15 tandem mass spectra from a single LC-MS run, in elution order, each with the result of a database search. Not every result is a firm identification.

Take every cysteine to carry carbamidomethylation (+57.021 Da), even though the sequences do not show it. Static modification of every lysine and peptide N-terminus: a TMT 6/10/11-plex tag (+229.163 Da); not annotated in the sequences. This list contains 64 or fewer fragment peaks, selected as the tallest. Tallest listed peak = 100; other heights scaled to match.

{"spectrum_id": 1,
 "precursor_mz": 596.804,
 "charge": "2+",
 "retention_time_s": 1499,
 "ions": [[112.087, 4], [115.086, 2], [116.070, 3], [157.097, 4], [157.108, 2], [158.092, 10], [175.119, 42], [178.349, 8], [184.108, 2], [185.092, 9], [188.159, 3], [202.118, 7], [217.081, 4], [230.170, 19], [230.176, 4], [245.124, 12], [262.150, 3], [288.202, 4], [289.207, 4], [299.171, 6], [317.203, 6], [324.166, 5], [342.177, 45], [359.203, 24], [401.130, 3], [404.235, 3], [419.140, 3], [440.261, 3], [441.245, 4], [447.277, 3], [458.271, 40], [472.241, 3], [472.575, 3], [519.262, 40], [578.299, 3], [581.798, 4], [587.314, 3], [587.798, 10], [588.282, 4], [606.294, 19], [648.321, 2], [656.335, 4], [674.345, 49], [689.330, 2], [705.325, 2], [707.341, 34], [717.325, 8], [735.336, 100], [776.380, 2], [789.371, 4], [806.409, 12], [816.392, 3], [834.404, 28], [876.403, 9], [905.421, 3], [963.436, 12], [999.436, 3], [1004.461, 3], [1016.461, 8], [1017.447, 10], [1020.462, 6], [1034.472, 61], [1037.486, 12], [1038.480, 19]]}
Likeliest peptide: SSDSEVPSR
Probability correct: 99%
Alternatives: nothing close
Monoisotopic mass: 1191.5934 Da | Source protein: Clusterin (Clu, Q06890) | Taxon: Mus musculus
Annotation: 175.119 y1 | 262.150 y2 | 359.203 y3 | 458.271 y4 | 587.314 y5 | 674.345 y6 | 789.371 y7 | 876.403 y8 | 317.203 b1 | 404.235 b2 | 519.262 b3 | 606.294 b4 | 735.336 b5 | 834.404 b6 | 157.108 y1-H2O | 158.092 y1-NH3 | 245.124 y2-NH3 | 342.177 y3-NH3 | 440.261 y4-H2O | 441.245 y4-NH3 | 656.335 y6-H2O | 717.325 b5-H2O | 816.392 b6-H2O | 289.207 a1 | 578.299 a4 | 707.341 a5 | 806.409 a6 | 587.798 p-H2O^2 | 157.097 int. PS-CO | 185.092 int. PS | 217.081 int. SE | 419.140 int. SDSE | 112.087 immonium R-NH3 | 230.170 intact tag

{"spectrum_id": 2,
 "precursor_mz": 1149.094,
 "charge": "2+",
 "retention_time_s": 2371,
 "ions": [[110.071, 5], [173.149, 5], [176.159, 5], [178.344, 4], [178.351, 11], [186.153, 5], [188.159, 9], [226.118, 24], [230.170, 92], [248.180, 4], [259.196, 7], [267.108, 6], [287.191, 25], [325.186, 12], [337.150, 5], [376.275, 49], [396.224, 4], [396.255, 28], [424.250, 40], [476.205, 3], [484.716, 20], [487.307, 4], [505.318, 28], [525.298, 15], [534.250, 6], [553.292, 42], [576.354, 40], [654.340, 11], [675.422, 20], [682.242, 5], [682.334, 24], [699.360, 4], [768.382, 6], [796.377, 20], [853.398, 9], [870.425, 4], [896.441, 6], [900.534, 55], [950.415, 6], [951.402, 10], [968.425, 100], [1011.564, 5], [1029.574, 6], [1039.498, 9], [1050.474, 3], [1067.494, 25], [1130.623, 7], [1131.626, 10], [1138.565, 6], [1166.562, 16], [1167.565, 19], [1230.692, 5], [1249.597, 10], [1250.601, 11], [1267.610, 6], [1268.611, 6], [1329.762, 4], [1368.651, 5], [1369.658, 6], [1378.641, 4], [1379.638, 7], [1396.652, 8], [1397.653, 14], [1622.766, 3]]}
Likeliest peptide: GHEENGDVVTEPQVAEK isolated at M+1
Probability correct: 99%
Alternatives: nothing close
Monoisotopic mass: 2295.1748 Da | Source protein: ATP-binding cassette sub-family F member 2 (ABCF2, Q9UG63) | Taxon: Homo sapiens
Annotation: 376.275 y1 | 505.318 y2 | 576.354 y3 | 675.422 y4 | 900.534 y6 | 1029.574 y7 | 1130.623 y8 | 287.191 b1 | 424.250 b2 | 553.292 b3 | 682.334 b4 | 796.377 b5 | 853.398 b6 | 968.425 b7 | 1067.494 b8 | 534.250 b8^2 | 1166.562 b9 | 1267.610 b10 | 1396.652 b11 | 896.441 b15^2 | 487.307 y2-H2O | 1011.564 y7-H2O | 950.415 b7-H2O | 951.402 b7-NH3 | 1050.474 b8-NH3 | 1249.597 b10-H2O | 1378.641 b11-H2O | 1379.638 b11-NH3 | 259.196 a1 | 396.255 a2 | 525.298 a3 | 654.340 a4 | 768.382 a5 | 1039.498 a8 | 1138.565 a9 | 1368.651 a11 | 226.118 int. PQ | 267.108 int. HE | 325.186 int. PQV | 396.224 int. PQVA | 110.071 immonium H | 230.170 intact tag | 1131.626 y8 iso1 | 1167.565 b9 iso1 | 1250.601 b10-H2O iso1 | 1268.611 b10 iso1 | 1369.658 a11 iso1 | 1397.653 b11 iso1

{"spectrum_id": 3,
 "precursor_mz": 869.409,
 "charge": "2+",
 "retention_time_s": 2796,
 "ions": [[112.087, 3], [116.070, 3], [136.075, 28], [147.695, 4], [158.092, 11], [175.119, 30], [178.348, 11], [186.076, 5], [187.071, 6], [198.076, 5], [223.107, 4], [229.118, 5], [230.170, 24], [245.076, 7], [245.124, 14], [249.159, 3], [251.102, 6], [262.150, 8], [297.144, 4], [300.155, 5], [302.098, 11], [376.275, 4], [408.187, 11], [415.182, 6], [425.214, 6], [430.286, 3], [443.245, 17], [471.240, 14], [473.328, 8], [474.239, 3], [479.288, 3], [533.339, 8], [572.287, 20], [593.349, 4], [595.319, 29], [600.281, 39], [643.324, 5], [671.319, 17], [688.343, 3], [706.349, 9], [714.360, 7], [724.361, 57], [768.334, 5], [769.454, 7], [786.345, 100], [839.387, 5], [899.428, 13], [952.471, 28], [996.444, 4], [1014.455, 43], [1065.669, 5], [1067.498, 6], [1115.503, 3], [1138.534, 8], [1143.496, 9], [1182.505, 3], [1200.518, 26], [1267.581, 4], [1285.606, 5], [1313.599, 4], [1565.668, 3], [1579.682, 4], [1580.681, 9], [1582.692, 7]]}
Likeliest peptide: N[Ammonia-loss]GSEADIDEGLYSR
Probability correct: 70%
Alternatives: nothing close
Annotation: 175.119 y1 | 262.150 y2 | 425.214 y3 | 595.319 y5 | 724.361 y6 | 839.387 y7 | 952.471 y8 | 1067.498 y9 | 1138.534 y10 | 1267.581 y11 | 471.240 b3 | 600.281 b4 | 671.319 b5 | 786.345 b6 | 899.428 b7 | 1014.455 b8 | 1143.496 b9 | 1200.518 b10 | 1313.599 b11 | 158.092 y1-NH3 | 245.124 y2-NH3 | 408.187 y3-NH3 | 706.349 y6-H2O | 768.334 b6-H2O | 996.444 b8-H2O | 1182.505 b10-H2O | 443.245 a3 | 572.287 a4 | 643.324 a5 | 1115.503 a9 | 1285.606 a11 | 187.071 int. AD | 223.107 int. YS-CO | 229.118 int. DI | 245.076 int. DE | 251.102 int. YS | 300.155 int. ADI | 302.098 int. DEG | 415.182 int. ADID | 112.087 immonium R-NH3 | 136.075 immonium Y | 230.170 intact tag

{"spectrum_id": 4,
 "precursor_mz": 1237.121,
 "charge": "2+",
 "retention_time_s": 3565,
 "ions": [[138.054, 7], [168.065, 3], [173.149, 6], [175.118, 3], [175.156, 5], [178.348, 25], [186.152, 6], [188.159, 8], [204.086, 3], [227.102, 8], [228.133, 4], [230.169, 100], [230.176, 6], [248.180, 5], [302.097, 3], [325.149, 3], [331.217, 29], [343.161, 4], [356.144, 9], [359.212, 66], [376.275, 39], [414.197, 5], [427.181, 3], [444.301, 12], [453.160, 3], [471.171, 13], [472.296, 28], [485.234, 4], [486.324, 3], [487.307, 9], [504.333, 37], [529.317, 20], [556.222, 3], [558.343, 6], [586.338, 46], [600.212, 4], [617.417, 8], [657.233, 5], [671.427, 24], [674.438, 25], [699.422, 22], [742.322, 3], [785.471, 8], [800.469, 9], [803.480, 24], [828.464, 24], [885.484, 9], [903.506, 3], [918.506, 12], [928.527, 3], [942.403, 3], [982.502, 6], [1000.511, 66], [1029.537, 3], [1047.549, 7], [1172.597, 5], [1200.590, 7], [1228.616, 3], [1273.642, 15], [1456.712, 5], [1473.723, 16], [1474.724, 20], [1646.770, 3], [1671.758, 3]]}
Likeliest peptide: ELGGLEGDP[Oxidation]SPEEDEGIQK
Probability correct: 75%
Alternatives: nothing close
Annotation: 376.275 y1 | 504.333 y2 | 617.417 y3 | 674.438 y4 | 803.480 y5 | 918.506 y6 | 1047.549 y7 | 1273.642 y9 | 1473.723 y11 | 359.212 b1 | 472.296 b2 | 529.317 b3 | 586.338 b4 | 699.422 b5 | 828.464 b6 | 885.484 b7 | 1000.511 b8 | 1200.590 b10 | 486.324 y2-H2O | 487.307 y2-NH3 | 785.471 y5-H2O | 1029.537 y7-H2O | 982.502 b8-H2O | 331.217 a1 | 444.301 a2 | 558.343 a4 | 671.427 a5 | 800.469 a6 | 1172.597 a10 | 227.102 int. PE | 228.133 int. LGG | 302.097 int. EGD | 356.144 int. PEE | 427.181 int. P[Oxidation]SPE | 471.171 int. PEED | 556.222 int. P[Oxidation]SPEE | 600.212 int. PEEDE | 657.233 int. PEEDEG | 230.169 intact tag | 1474.724 y11 iso1

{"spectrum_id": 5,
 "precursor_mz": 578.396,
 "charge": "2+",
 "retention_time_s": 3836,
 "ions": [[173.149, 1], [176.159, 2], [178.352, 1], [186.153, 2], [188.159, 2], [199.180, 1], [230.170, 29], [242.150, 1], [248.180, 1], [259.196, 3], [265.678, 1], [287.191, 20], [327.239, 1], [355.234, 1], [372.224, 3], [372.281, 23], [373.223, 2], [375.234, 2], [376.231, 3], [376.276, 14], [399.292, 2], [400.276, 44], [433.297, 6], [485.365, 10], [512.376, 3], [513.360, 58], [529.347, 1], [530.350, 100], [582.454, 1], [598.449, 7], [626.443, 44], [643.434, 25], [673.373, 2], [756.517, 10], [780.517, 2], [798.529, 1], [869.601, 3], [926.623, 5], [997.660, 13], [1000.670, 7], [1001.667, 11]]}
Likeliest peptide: GIILPGK
Probability correct: 85%
Alternatives: GLLLPGK (10%)
The sequence fits with Ile and with Leu.
Monoisotopic mass: 1154.7793 Da
Annotation for the leading candidate: 376.276 y1 | 433.297 y2 | 530.350 y3 | 643.434 y4 | 756.517 y5 | 869.601 y6 | 287.191 b1 | 400.276 b2 | 513.360 b3 | 626.443 b4 | 780.517 b6 | 259.196 a1 | 372.281 a2 | 485.365 a3 | 598.449 a4 | 230.170 intact tag

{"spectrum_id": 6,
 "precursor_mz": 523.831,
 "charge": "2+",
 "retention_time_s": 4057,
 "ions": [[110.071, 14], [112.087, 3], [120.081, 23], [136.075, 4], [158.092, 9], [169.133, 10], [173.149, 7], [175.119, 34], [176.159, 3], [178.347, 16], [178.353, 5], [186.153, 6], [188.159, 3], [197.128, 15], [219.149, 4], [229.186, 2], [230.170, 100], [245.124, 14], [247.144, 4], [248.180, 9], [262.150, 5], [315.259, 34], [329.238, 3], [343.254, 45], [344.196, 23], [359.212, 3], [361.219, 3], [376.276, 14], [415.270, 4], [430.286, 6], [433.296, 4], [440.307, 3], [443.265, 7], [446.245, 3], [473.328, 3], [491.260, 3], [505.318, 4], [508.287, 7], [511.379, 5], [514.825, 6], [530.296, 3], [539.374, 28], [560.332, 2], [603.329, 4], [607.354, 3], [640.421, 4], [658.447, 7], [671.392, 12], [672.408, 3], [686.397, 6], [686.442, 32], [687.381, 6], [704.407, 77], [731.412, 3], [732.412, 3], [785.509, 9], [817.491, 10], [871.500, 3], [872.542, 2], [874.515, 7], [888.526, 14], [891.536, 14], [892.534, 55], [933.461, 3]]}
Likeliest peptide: LPVFVSR
Probability correct: 99%
Alternatives: nothing close
Monoisotopic mass: 1045.6487 Da | Source protein: Ester hydrolase C11orf54 (C11orf54, Q9H0W9) | Taxon: Homo sapiens
Annotation: 175.119 y1 | 262.150 y2 | 361.219 y3 | 508.287 y4 | 607.354 y5 | 704.407 y6 | 343.254 b1 | 440.307 b2 | 539.374 b3 | 686.442 b4 | 785.509 b5 | 872.542 b6 | 158.092 y1-NH3 | 245.124 y2-NH3 | 344.196 y3-NH3 | 491.260 y4-NH3 | 686.397 y6-H2O | 687.381 y6-NH3 | 315.259 a1 | 511.379 a3 | 658.447 a4 | 514.825 p-H2O^2 | 169.133 int. PV-CO | 197.128 int. PV | 219.149 int. VF-CO | 247.144 int. VF | 443.265 int. PVFV | 530.296 int. PVFVS | 112.087 immonium R-NH3 | 120.081 immonium F | 230.170 intact tag

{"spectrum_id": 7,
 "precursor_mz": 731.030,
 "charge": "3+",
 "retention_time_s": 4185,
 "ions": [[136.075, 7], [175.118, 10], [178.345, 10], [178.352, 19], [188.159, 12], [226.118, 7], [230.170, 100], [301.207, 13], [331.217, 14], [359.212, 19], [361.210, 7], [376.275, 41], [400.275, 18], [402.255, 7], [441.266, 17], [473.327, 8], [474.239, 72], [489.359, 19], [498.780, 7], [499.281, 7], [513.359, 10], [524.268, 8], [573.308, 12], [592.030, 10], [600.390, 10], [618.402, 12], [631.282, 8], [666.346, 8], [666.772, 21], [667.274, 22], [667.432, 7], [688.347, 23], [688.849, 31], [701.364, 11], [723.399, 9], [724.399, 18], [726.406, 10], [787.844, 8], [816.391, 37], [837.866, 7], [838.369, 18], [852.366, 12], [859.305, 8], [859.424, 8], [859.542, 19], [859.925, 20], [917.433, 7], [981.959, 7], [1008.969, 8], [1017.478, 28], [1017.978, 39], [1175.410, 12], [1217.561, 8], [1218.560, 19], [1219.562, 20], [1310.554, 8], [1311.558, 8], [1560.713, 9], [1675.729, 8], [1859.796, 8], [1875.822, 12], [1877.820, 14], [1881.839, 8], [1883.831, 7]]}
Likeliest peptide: no reliable match

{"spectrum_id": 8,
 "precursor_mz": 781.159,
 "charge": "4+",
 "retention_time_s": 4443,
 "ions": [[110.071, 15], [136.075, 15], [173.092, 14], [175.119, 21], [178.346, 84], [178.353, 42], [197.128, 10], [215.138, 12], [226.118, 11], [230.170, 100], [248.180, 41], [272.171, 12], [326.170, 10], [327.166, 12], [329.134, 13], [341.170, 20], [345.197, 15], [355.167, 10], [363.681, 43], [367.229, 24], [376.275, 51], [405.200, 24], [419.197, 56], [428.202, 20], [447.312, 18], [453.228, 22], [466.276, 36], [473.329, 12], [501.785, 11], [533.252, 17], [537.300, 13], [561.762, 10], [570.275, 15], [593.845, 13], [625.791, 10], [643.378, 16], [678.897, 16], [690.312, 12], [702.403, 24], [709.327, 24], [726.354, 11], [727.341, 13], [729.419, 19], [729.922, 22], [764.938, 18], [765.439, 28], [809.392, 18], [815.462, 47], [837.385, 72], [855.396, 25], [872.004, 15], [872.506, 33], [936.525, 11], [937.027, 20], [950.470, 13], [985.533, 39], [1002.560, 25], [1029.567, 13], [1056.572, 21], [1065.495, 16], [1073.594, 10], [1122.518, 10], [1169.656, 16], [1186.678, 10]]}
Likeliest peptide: none found

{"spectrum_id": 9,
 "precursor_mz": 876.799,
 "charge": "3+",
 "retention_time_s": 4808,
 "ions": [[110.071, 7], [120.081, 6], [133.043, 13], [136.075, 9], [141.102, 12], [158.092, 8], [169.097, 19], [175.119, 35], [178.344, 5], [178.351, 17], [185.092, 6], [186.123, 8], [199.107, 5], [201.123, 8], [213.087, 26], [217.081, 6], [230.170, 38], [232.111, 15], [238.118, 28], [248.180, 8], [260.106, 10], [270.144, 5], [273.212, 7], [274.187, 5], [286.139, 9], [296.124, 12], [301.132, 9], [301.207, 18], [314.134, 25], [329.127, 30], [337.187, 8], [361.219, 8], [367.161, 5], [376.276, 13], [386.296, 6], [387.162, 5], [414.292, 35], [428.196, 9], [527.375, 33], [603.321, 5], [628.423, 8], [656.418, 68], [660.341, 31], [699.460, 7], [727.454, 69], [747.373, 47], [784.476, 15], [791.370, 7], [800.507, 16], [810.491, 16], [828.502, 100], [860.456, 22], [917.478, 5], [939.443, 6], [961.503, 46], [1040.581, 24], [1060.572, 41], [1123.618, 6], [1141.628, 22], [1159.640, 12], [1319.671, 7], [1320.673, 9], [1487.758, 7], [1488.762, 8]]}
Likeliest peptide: ALLEATPDTPACVVTLSGNQSVR
Probability correct: 99%
Alternatives: nothing close
Monoisotopic mass: 2627.3792 Da | Source protein: ATP-dependent 6-phosphofructokinase, liver type (PFKL, P17858) | Taxon: Homo sapiens
Annotation: 175.119 y1 | 274.187 y2 | 361.219 y3 | 603.321 y5 | 660.341 y6 | 747.373 y7 | 860.456 y8 | 961.503 y9 | 1060.572 y10 | 1159.640 y11 | 1319.671 y12 | 1487.758 y14 | 301.207 b1 | 414.292 b2 | 527.375 b3 | 656.418 b4 | 727.454 b5 | 828.502 b6 | 1040.581 b8 | 1141.628 b9 | 158.092 y1-NH3 | 810.491 b6-H2O | 1123.618 b9-H2O | 273.212 a1 | 386.296 a2 | 628.423 a4 | 699.460 a5 | 800.507 a6 | 141.102 int. PA-CO | 169.097 int. PA | 185.092 int. PD-CO | 199.107 int. TP | 201.123 int. VT | 213.087 int. PD | 217.081 int. DT | 232.111 int. CV-CO | 260.106 int. CV | 270.144 int. ATP | 296.124 int. TPD-H2O | 314.134 int. TPD | 329.127 int. PAC | 387.162 int. SGNQ | 428.196 int. PACV | 133.043 immonium C(cam) | 230.170 intact tag | 1320.673 y12 iso1 | 1488.762 y14 iso1

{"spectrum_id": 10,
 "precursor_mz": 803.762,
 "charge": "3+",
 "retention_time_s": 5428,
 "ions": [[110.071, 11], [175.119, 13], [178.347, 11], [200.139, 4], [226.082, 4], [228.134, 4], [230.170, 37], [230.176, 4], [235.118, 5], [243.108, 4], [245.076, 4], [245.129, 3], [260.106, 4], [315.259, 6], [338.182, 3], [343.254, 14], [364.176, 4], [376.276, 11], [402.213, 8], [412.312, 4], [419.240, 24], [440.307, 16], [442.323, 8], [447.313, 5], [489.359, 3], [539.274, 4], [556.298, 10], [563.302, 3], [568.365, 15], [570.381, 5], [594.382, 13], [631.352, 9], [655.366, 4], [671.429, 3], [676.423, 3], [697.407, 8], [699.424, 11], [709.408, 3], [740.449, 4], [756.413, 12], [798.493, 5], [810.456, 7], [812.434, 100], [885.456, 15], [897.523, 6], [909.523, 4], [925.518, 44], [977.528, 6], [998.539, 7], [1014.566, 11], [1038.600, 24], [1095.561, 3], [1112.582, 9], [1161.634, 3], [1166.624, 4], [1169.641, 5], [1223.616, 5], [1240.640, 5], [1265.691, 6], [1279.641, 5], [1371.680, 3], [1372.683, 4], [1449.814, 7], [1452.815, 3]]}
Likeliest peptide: PLQEDILMQNIETVHPFR
Probability correct: 99%
Alternatives: nothing close
Monoisotopic mass: 2408.2725 Da | Source protein: PHD finger protein 3 (PHF3, Q92576) | Taxon: Homo sapiens
Annotation: 175.119 y1 | 419.240 y3 | 556.298 y4 | 655.366 y5 | 756.413 y6 | 885.456 y7 | 998.539 y8 | 1112.582 y9 | 1240.640 y10 | 1371.680 y11 | 440.307 b2 | 568.365 b3 | 697.407 b4 | 812.434 b5 | 925.518 b6 | 1038.600 b7 | 1169.641 b8 | 402.213 y3-NH3 | 539.274 y4-NH3 | 1095.561 y9-NH3 | 1223.616 y10-NH3 | 412.312 a2 | 897.523 a6 | 200.139 int. NI-CO | 228.134 int. NI | 235.118 int. HP | 243.108 int. QN | 245.076 int. ED | 245.129 int. PF | 260.106 int. MQ | 338.182 int. TVH | 110.071 immonium H | 230.170 intact tag | 1372.683 y11 iso1

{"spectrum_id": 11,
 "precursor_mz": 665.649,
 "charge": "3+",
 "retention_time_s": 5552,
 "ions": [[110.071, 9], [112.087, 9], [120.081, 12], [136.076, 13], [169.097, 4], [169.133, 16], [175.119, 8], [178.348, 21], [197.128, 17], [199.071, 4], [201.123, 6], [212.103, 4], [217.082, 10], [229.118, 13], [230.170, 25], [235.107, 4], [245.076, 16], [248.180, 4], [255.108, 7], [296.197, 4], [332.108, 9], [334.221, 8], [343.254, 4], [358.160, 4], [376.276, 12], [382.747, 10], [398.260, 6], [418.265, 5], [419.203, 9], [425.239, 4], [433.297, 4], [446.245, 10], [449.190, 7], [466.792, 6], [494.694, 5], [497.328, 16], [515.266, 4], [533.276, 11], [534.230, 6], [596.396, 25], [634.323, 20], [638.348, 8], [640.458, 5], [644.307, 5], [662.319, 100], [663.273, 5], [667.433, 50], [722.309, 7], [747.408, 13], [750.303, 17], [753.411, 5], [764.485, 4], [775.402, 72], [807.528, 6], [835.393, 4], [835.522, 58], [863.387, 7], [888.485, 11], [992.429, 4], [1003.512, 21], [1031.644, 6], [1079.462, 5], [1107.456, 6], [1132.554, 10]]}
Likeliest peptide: SESELIDELSEDFD[Dehydrated]R
Probability correct: 90%
Alternatives: nothing close
Monoisotopic mass: 1993.9319 Da | Source protein: Calpastatin (CAST, P20810) | Taxon: Homo sapiens
Annotation: 175.119 y1 | 419.203 y3 | 534.230 y4 | 663.273 y5 | 750.303 y6 | 863.387 y7 | 992.429 y8 | 1107.456 y9 | 446.245 b2 | 533.276 b3 | 662.319 b4 | 775.402 b5 | 888.485 b6 | 1003.512 b7 | 1132.554 b8 | 255.108 y2-NH3 | 515.266 b3-H2O | 644.307 b4-H2O | 634.323 a4 | 747.408 a5 | 332.108 int. SED | 358.160 int. IDE | 112.087 immonium R-NH3 | 120.081 immonium F | 230.170 intact tag

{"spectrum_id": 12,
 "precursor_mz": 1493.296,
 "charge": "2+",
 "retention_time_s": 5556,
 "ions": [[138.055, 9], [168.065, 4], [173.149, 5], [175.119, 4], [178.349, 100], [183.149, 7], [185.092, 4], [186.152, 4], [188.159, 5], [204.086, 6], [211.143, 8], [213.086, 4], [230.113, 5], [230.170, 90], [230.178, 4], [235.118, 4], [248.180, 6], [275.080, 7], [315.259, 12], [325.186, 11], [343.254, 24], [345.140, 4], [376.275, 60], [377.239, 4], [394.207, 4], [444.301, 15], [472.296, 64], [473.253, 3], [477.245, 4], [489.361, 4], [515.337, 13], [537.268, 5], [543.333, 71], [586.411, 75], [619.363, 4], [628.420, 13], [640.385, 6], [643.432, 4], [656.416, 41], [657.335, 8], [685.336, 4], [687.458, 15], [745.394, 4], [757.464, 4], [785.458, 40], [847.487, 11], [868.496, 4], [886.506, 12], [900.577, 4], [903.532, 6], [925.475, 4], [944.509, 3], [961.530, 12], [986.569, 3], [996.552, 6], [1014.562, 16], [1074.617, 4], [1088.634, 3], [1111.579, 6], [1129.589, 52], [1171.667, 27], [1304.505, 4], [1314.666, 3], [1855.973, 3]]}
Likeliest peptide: LEAIETQDPSLGCGLPLNCTPIK isolated at M+1
Probability correct: 99%
Alternatives: nothing close
Monoisotopic mass: 2983.5764 Da | Source protein: Histone chaperone ASF1B (ASF1B, Q9NVP2) | Taxon: Homo sapiens
Annotation: 376.275 y1 | 489.361 y2 | 586.411 y3 | 687.458 y4 | 847.487 y5 | 961.530 y6 | 1074.617 y7 | 1171.667 y8 | 343.254 b1 | 472.296 b2 | 543.333 b3 | 656.416 b4 | 785.458 b5 | 886.506 b6 | 1014.562 b7 | 1129.589 b8 | 944.509 y6-NH3 | 868.496 b6-H2O | 996.552 b7-H2O | 1111.579 b8-H2O | 315.259 a1 | 444.301 a2 | 515.337 a3 | 628.420 a4 | 757.464 a5 | 986.569 a7 | 183.149 int. LP-CO | 185.092 int. PS | 211.143 int. LP | 213.086 int. DP | 230.113 int. TQ | 275.080 int. NC | 325.186 int. PLN | 345.140 int. TQD | 230.170 intact tag

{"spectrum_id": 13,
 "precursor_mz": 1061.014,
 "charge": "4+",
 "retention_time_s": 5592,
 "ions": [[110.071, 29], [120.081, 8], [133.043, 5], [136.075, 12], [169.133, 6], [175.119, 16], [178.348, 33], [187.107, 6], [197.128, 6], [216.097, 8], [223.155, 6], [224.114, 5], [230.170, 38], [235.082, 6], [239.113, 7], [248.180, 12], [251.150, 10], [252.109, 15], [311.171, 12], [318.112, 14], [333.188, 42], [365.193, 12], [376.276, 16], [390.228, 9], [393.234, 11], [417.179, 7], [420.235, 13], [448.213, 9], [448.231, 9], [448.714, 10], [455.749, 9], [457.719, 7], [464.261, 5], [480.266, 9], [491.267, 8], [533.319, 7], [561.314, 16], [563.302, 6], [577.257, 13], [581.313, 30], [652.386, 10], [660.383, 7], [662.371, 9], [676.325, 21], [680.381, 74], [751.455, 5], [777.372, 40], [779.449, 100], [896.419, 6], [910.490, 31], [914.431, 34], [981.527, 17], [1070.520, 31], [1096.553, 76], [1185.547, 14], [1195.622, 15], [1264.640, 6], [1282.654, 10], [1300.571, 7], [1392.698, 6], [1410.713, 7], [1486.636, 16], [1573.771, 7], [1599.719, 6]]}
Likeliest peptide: YSTVVMADVSQYPVNHLVTFCLGEDDGVHTVEDASR isolated at M+1
Probability correct: 95%
Alternatives: YSTVVMADVSQYPVN[Deamidated]HLVTFCLGEDDGVHTVEDASR (5%)
A deamidated peptide is hard to tell from a heavier isotope of the unmodified one.
Monoisotopic mass: 4239.0092 Da | Source protein: Epidermal growth factor receptor kinase substrate 8-like protein 1 (EPS8L1, Q8TE68) | Taxon: Homo sapiens
Annotation for the leading candidate: 175.119 y1 | 333.188 y3 | 448.213 y4 | 577.257 y5 | 676.325 y6 | 777.372 y7 | 914.431 y8 | 457.719 y8^2 | 1070.520 y10 | 1185.547 y11 | 1300.571 y12 | 1486.636 y14 | 1599.719 y15 | 393.234 b1 | 480.266 b2 | 581.313 b3 | 680.381 b4 | 779.449 b5 | 910.490 b6 | 981.527 b7 | 1096.553 b8 | 1195.622 b9 | 1282.654 b10 | 1410.713 b11 | 1573.771 b12 | 216.097 y4-NH3^2 | 896.419 y8-H2O | 448.714 y8-H2O^2 | 563.302 b3-H2O | 662.371 b4-H2O | 1264.640 b10-H2O | 1392.698 b11-H2O | 652.386 a4 | 751.455 a5 | 169.133 int. PV-CO | 187.107 int. VS | 197.128 int. PV | 223.155 int. HL-CO | 224.114 int. NH-CO | 239.113 int. HT | 251.150 int. HL | 252.109 int. NH | 311.171 int. PVN | 318.112 int. MAD | 365.193 int. NHL | 417.179 int. VMAD | 448.231 int. PVNH | 464.261 int. VNHL | 561.314 int. PVNHL | 660.383 int. PVNHLV | 110.071 immonium H | 120.081 immonium F | 133.043 immonium C(cam) | 136.075 immonium Y | 230.170 intact tag

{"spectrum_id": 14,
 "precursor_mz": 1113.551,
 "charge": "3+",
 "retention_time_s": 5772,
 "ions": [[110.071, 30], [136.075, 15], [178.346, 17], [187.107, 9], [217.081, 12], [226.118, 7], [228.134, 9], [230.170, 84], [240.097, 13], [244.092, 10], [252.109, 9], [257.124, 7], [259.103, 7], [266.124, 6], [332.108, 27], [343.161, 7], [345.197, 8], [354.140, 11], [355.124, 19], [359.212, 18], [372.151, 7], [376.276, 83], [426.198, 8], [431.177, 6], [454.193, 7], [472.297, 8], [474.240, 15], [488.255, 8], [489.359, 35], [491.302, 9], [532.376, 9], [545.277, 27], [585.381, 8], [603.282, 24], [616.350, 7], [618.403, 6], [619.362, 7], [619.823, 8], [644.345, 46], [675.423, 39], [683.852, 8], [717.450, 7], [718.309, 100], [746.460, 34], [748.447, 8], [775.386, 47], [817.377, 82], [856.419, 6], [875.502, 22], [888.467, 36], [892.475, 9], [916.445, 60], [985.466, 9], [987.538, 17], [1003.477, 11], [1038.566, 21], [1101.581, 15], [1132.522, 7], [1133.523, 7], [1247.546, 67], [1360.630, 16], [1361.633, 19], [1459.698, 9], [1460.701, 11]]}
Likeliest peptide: DEAVMLVNHQATGDVCTLMMCLQDK isolated at M+1
Probability correct: 90%
Alternatives: nothing close
Monoisotopic mass: 3336.6050 Da
Annotation: 376.276 y1 | 491.302 y2 | 619.362 y3 | 892.475 y5 | 345.197 b1 | 474.240 b2 | 545.277 b3 | 644.345 b4 | 775.386 b5 | 888.467 b6 | 987.538 b7 | 1101.581 b8 | 619.823 b9^2 | 683.852 b10^2 | 985.466 b16^2 | 616.350 a4 | 110.071 immonium H | 230.170 intact tag

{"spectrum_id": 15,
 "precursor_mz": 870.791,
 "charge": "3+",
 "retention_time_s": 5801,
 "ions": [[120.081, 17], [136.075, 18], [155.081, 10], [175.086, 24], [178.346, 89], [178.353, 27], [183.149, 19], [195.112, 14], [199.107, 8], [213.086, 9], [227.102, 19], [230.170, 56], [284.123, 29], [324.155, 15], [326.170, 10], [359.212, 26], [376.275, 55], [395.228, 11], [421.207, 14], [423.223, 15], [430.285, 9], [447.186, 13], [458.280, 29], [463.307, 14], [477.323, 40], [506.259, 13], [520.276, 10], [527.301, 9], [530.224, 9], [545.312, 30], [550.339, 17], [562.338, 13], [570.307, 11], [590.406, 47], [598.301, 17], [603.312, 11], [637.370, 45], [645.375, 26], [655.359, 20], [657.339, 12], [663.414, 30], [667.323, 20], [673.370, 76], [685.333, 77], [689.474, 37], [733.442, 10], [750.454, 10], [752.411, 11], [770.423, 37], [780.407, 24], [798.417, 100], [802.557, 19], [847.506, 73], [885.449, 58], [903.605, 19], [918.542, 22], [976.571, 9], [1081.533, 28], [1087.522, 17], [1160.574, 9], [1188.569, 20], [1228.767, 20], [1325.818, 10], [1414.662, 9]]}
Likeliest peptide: D[Dehydrated]DGVSIPGEYTSFLAPISSSK
Probability correct: 45%
Alternatives: DD[Dehydrated]GVSIPGEYTSFLAPISSSK (40%)
The site of the modification is ambiguous.
Annotation for the leading candidate: 376.275 y1 | 463.307 y2 | 550.339 y3 | 637.370 y4 | 750.454 y5 | 847.506 y6 | 918.542 y7 | 598.301 b4 | 685.333 b5 | 798.417 b6 | 1081.533 b9 | 667.323 b5-H2O | 780.407 b6-H2O | 1414.662 b12-H2O | 570.307 a4 | 657.339 a5 | 770.423 a6 | 284.123 int. PGE | 447.186 int. PGEY | 120.081 immonium F | 136.075 immonium Y | 230.170 intact tag

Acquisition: Species listed for the study: Homo sapiens and Mus musculus. The sample: material: patient-derived xenograft tumor; clinical group: ER-positive breast cancer; fraction: 04. Protease used: trypsin. Acquired on LTQ Orbitrap with HCD.